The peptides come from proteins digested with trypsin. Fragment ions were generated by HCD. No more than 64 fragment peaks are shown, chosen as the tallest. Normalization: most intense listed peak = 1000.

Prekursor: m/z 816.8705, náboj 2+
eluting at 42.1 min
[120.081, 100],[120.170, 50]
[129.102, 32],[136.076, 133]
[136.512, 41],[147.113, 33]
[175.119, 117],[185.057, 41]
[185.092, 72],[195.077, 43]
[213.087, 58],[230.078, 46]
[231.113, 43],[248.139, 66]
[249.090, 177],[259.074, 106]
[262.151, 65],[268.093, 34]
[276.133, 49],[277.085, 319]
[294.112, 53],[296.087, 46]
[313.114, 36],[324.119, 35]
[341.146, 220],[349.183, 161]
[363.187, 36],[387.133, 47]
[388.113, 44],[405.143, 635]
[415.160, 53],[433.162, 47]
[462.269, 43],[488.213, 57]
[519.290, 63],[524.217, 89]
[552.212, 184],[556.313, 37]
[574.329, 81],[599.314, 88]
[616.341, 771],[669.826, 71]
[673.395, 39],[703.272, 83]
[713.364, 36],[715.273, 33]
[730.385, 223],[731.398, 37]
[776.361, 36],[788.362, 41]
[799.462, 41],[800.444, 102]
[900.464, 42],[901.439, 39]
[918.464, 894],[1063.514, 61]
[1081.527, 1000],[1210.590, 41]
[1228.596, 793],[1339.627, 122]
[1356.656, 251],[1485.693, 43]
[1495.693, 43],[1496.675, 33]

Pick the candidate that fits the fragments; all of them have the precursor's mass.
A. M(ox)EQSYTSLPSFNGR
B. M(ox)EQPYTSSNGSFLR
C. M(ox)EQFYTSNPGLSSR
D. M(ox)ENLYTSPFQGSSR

Answer: C

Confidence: very high, 99%
Assigned peaks:
immonium F: 120.081
immonium Y: 136.076
y1: 175.119
b2-64: 213.087
internal QF-28: 248.139
a2: 249.090
b2-18: 259.074
y2: 262.151
internal QF: 276.133
b2: 277.085
b3-64: 341.146
y3: 349.183
b3-18: 387.133
b3-17: 388.113
b3: 405.143
y4: 462.269
b4-64: 488.213
y5: 519.290
a4: 524.217
b4: 552.212
y6-17: 599.314
y6: 616.341
y12-18^2: 669.826
y7-17: 713.364
b5: 715.273
y7: 730.385
y9-17: 901.439
y9: 918.464
y10-18: 1063.514
y10: 1081.527
y11-18: 1210.590
y11: 1228.596
y12-17: 1339.627
y12: 1356.656
y13: 1485.693